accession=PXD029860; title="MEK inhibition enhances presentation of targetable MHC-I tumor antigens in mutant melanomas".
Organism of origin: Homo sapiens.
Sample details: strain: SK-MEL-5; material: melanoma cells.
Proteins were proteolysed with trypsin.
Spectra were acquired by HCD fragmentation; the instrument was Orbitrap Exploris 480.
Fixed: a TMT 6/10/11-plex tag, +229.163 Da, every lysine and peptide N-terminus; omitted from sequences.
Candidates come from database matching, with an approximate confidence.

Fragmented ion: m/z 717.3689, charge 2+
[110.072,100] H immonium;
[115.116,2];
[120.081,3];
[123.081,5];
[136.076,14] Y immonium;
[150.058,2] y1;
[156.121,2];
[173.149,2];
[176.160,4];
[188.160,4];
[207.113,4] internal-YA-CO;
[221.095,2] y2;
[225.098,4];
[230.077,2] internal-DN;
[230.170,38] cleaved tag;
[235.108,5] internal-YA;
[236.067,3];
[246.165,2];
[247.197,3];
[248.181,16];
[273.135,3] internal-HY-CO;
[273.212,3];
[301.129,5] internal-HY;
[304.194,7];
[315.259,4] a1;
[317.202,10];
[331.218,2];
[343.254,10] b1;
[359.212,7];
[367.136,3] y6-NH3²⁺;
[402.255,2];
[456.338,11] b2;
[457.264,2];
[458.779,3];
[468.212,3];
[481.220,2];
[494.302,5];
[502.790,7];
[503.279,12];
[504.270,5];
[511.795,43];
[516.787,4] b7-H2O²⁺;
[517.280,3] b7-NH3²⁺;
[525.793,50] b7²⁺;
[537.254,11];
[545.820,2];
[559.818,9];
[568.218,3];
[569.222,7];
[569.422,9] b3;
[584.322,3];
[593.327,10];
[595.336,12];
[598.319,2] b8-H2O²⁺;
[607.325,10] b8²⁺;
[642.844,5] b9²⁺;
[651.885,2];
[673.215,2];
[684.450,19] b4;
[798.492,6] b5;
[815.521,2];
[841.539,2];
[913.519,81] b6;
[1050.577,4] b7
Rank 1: ILLDNDHYAM
Confidence: 0.99
PTMs: only the fixed ones
Elemental formula: C61[13C]4H101N14[15N]O19S
Calculated mass: 1432.7223 Da
Precursor mass error: +0.6 ppm
Bonds covered: 9 of 9
Protein match: Lon protease homolog 2, peroxisomal (LONP2, Q86WA8)
Species: Homo sapiens
Order not shown by the fragments: none